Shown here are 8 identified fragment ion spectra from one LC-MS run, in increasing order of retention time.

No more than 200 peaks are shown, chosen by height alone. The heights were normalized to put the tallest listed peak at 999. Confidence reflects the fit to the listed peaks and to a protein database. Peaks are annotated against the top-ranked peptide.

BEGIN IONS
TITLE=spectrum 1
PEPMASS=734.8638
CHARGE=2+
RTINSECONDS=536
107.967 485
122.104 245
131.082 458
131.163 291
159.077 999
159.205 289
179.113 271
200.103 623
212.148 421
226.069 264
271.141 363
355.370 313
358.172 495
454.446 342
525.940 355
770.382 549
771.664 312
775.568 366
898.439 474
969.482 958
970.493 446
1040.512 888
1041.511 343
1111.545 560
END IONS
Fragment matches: 131.08 -> a2; 159.08 -> b2; 200.10 -> int AQ; 212.15 -> y2; 271.14 -> int AAQ; 358.17 -> b4; 770.38 -> y8; 898.44 -> y9; 969.48 -> y10; 970.49 -> y10 isotope; 1040.51 -> y11; 1041.51 -> y11 isotope; 1111.55 -> y12
Best match: SAAQAAAQTNSNAAGK[Label:13C(6)15N(2)] (probable)

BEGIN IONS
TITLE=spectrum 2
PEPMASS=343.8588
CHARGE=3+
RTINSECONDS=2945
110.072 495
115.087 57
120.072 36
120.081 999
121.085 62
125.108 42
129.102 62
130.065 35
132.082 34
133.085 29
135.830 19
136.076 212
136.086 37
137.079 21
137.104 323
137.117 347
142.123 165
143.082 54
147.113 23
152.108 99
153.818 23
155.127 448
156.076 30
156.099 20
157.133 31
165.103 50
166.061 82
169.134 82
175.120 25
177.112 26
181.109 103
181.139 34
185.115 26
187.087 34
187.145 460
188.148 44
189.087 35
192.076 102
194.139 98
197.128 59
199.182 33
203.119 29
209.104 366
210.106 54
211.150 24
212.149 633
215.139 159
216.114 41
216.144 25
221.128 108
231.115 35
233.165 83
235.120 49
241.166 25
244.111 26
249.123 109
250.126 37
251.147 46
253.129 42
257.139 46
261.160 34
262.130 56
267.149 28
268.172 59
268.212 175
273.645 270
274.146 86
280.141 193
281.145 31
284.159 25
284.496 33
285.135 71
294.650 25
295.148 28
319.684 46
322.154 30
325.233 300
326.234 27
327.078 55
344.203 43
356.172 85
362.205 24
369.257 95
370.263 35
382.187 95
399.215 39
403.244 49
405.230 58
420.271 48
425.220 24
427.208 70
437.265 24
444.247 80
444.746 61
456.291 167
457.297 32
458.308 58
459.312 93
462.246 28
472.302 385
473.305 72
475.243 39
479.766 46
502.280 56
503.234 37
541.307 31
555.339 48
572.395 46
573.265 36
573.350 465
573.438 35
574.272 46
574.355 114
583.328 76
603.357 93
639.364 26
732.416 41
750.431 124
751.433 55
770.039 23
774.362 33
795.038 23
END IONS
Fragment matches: 110.07 -> imm H; 115.09 -> a2; 120.08 -> imm F; 121.09 -> imm F isotope; 137.12 -> y1-H2O; 143.08 -> b2; 155.13 -> y1; 262.13 -> b3-H2O; 268.21 -> y2; 280.14 -> b3; 281.15 -> b3 isotope; 322.15 -> b6-H2O^2; 356.17 -> int AHF; 369.26 -> y3; 370.26 -> y3 isotope; 399.22 -> a4; 427.21 -> b4; 444.25 -> y7^2; 444.75 -> y7^2 isotope; 456.29 -> y4; 457.30 -> y4 isotope; 479.77 -> y8^2; 574.27 -> b5; 603.36 -> y5; 732.42 -> y6-H2O; 750.43 -> y6; 751.43 -> y6 isotope
Best match: AAHFFSTLK[Label:13C(6)15N(2)] (secure)

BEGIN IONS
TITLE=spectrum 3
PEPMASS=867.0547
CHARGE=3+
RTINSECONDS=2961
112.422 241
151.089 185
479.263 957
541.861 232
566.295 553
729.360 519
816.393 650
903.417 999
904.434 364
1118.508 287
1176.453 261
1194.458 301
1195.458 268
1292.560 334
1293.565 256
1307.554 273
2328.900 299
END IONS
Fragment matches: 479.26 -> y4; 566.30 -> y5; 729.36 -> y6; 816.39 -> y7; 903.42 -> y8; 1118.51 -> y10; 1176.45 -> b12-H2O; 1194.46 -> b12; 1195.46 -> b12 isotope; 1292.56 -> y12; 1293.57 -> y12 isotope; 1307.55 -> b13
Best match: SNMHFTSSSTGGLSSSQSSYSPSNR[Label:13C(6)] (probable)

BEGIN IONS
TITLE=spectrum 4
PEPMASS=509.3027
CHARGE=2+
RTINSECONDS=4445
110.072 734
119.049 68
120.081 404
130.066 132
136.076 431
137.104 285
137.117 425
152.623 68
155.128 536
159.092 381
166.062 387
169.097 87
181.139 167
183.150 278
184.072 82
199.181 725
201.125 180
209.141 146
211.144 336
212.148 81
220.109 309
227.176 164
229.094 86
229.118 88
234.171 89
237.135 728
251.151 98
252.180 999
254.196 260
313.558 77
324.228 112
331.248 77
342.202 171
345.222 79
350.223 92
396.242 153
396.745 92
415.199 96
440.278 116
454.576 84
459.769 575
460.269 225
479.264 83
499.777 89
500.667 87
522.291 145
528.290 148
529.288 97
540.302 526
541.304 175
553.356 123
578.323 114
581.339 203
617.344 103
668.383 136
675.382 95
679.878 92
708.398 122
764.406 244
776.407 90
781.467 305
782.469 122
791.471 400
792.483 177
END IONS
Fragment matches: 110.07 -> imm H; 137.12 -> y1-H2O; 155.13 -> y1; 159.09 -> imm W; 209.14 -> a2; 237.14 -> b2; 254.20 -> y2; 342.20 -> int LDL; 350.22 -> b3; 415.20 -> int DLW; 440.28 -> y3; 459.77 -> y7^2; 460.27 -> y7^2 isotope; 479.26 -> int HLDL; 553.36 -> y4; 578.32 -> b5; 668.38 -> y5; 764.41 -> b6; 781.47 -> y6; 782.47 -> y6 isotope
Best match: VHLDLWVK[Label:13C(6)15N(2)] (secure)

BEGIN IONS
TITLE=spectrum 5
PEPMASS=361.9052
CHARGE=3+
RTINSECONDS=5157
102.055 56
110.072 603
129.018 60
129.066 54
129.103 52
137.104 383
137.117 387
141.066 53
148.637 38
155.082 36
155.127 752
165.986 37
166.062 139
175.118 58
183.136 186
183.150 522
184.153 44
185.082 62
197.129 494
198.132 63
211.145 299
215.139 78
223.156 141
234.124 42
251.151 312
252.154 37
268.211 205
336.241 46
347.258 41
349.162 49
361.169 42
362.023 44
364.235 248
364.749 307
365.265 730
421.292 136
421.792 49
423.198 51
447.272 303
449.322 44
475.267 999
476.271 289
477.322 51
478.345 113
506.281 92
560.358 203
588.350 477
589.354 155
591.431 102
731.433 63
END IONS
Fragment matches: 102.06 -> a1; 110.07 -> imm H; 137.12 -> y1-H2O; 155.13 -> y1; 183.14 -> y3^2; 183.15 -> int LP-CO; 184.15 -> int LP-CO isotope; 211.15 -> int LP; 215.14 -> a2; 223.16 -> int IH-CO; 251.15 -> int IH; 252.15 -> int IH isotope; 268.21 -> y2; 364.24 -> int LIH; 364.75 -> y6^2; 365.27 -> y3; 421.29 -> y7^2; 421.79 -> y7^2 isotope; 475.27 -> b4-H2O; 476.27 -> b4-H2O isotope; 477.32 -> int LIHL; 478.35 -> y4; 588.35 -> b5-H2O; 589.35 -> b5-H2O isotope; 591.43 -> y5
Best match: ELIHLLPIK[Label:13C(6)15N(2)] (secure)

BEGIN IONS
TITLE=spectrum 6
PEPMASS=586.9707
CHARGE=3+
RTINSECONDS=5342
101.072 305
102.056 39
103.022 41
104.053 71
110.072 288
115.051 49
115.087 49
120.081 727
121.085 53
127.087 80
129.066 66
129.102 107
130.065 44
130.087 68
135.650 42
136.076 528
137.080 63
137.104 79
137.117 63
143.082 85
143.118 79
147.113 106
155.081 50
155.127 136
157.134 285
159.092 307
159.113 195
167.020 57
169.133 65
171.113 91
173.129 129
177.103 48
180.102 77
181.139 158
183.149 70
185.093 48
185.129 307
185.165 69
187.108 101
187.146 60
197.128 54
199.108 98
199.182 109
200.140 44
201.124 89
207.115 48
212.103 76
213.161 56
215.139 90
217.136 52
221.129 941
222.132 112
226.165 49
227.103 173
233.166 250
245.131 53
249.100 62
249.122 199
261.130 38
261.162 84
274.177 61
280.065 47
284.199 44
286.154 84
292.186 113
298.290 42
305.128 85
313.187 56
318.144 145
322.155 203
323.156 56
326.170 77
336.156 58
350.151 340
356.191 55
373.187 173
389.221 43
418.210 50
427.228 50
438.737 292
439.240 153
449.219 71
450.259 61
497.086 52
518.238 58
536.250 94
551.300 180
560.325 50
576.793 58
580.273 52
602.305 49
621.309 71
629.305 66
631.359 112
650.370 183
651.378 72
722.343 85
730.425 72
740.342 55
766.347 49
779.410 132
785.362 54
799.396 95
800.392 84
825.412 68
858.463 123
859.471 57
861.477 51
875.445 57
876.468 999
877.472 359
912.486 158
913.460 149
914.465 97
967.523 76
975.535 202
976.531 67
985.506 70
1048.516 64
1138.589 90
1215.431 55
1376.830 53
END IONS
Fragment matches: 102.06 -> imm E; 110.07 -> imm H; 120.08 -> imm F; 121.09 -> imm F isotope; 136.08 -> imm Y; 137.08 -> imm Y isotope; 137.12 -> y1-H2O; 155.13 -> y1; 159.09 -> imm W; 159.11 -> int SV-CO; 169.13 -> int VP-CO; 173.13 -> int VT-CO; 187.11 -> int SV; 197.13 -> int VP; 199.11 -> int PE-CO; 201.12 -> int VT; 221.13 -> a2; 222.13 -> a2 isotope; 227.10 -> int PE; 249.12 -> b2; 274.18 -> y2-H2O; 286.15 -> int VW; 292.19 -> y2; 318.14 -> b3-H2O; 322.16 -> int WY-CO; 323.16 -> int WY-CO isotope; 326.17 -> int VPE; 336.16 -> b3; 350.15 -> int WY; 373.19 -> int SVW; 438.74 -> y8^2; 439.24 -> y8^2 isotope; 449.22 -> int VWY; 450.26 -> y4; 536.25 -> int SVWY; 551.30 -> y5; 621.31 -> b5; 650.37 -> y6; 651.38 -> y6 isotope; 766.35 -> b6-H2O; 779.41 -> y7; 858.46 -> y8-H2O; 859.47 -> y8-H2O isotope; 876.47 -> y8; 877.47 -> y8 isotope; 975.54 -> y9; 976.53 -> y9 isotope; 1138.59 -> y10
Best match: TFSVWYVPEVTGTHK[Label:13C(6)15N(2)] (secure)

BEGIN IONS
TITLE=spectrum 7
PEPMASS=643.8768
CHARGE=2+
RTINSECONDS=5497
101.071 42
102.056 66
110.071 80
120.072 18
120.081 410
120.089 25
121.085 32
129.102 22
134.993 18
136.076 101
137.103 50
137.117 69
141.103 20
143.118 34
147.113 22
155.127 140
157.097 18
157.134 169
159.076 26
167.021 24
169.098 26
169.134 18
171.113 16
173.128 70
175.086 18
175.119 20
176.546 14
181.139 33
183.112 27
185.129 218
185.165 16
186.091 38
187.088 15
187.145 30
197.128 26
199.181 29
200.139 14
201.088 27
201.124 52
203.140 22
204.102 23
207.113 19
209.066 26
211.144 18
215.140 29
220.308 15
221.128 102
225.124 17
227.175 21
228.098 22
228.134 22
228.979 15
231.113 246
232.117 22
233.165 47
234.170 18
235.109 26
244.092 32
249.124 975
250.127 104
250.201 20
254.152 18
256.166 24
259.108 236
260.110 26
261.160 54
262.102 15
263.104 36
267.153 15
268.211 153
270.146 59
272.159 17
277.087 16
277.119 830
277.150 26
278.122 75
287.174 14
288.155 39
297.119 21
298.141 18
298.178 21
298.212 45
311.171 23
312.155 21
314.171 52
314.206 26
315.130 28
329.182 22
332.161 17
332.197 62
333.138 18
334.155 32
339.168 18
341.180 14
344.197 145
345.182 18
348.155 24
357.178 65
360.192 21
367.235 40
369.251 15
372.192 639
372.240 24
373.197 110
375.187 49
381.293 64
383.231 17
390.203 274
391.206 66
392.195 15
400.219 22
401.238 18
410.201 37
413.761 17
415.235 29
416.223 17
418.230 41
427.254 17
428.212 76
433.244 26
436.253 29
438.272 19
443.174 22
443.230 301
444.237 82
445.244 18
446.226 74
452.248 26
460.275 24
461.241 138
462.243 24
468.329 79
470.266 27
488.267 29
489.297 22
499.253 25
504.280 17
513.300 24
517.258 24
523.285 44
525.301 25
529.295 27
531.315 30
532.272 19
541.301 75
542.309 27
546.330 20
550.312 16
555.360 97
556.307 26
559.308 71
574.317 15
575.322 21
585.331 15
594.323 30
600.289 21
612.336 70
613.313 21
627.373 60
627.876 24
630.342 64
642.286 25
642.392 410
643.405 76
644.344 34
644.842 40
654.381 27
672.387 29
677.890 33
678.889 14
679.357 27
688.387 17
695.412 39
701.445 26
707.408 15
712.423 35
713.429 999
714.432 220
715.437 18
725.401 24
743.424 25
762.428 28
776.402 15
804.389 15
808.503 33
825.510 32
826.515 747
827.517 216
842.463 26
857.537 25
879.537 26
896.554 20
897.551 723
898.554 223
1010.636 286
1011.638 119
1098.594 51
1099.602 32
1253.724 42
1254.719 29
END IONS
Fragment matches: 102.06 -> a1; 120.08 -> imm F; 121.09 -> imm F isotope; 137.12 -> y1-H2O; 155.13 -> y1; 157.13 -> int LA-CO; 159.08 -> int AS; 173.13 -> int SL-CO; 183.11 -> int SL-H2O; 185.13 -> int LA; 199.18 -> int LL-CO; 201.12 -> int SL; 227.18 -> int LL; 233.17 -> int FL-CO; 234.17 -> int FL-CO isotope; 244.09 -> int SSS-H2O; 249.12 -> a2; 250.13 -> a2 isotope; 250.20 -> y2-H2O; 254.15 -> int LAS-H2O; 256.17 -> int ALA; 259.11 -> b2-H2O; 260.11 -> b2-H2O isotope; 261.16 -> int FL; 262.10 -> int SSS; 268.21 -> y2; 270.15 -> int SSL-H2O; 272.16 -> int LAS; 277.12 -> b2; 278.12 -> b2 isotope; 288.16 -> int SSL; 298.21 -> int LAL; 314.21 -> int SLL; 332.20 -> int FLA; 369.25 -> int LALA; 372.19 -> b3-H2O; 373.20 -> b3-H2O isotope; 375.19 -> int SSSL; 381.29 -> y3; 390.20 -> b3; 391.21 -> b3 isotope; 401.24 -> int SSLL; 413.76 -> y8^2; 433.24 -> a4; 443.23 -> b4-H2O; 444.24 -> b4-H2O isotope; 445.24 -> b4-H2O 2nd isotope; 461.24 -> b4; 462.24 -> b4 isotope; 468.33 -> y4; 555.36 -> y5; 713.43 -> y7; 714.43 -> y7 isotope; 715.44 -> y7 2nd isotope; 808.50 -> y8-H2O; 826.52 -> y8; 827.52 -> y8 isotope; 879.54 -> y9-H2O; 897.55 -> y9; 898.55 -> y9 isotope; 1010.64 -> y10; 1011.64 -> y10 isotope
Best match: EFLALASSSLLK[Label:13C(6)15N(2)] (secure)

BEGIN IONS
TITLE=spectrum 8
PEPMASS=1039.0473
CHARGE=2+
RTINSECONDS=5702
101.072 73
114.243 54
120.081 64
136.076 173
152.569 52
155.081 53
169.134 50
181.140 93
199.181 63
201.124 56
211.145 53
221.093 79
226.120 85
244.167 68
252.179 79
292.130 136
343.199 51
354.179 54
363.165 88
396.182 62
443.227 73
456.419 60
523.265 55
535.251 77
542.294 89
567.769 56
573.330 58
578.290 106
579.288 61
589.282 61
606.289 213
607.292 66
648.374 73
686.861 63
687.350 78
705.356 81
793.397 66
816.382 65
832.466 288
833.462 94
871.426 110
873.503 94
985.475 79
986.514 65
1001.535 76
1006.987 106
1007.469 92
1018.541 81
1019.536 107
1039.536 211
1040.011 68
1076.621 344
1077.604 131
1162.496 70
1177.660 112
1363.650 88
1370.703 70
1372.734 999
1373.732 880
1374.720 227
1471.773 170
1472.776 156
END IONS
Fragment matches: 101.07 -> imm Q; 136.08 -> imm Y; 155.08 -> int PG; 181.14 -> y1; 201.12 -> int SL; 221.09 -> b2; 292.13 -> b3; 343.20 -> int SGVV; 363.17 -> b4; 578.29 -> a7; 579.29 -> a7 isotope; 606.29 -> b7; 607.29 -> b7 isotope; 648.37 -> y5; 686.86 -> y12^2; 687.35 -> b8-H2O; 705.36 -> b8; 832.47 -> y7; 1001.54 -> y8-NH3; 1018.54 -> y8; 1372.73 -> y12; 1373.73 -> y12 isotope; 1471.77 -> y13; 1472.78 -> y13 isotope
Best match: YGAASGVVPGSLWPSPEQLR[Label:13C(6)] (probable)

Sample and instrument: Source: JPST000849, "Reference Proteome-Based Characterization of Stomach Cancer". Material from Homo sapiens was analysed. Conditions of this sample: strain: SNU-1; material: cells; health: stomach cancer; fraction: fraction 7. Proteolysis: trypsin. Data were collected with HCD fragmentation on Q Exactive.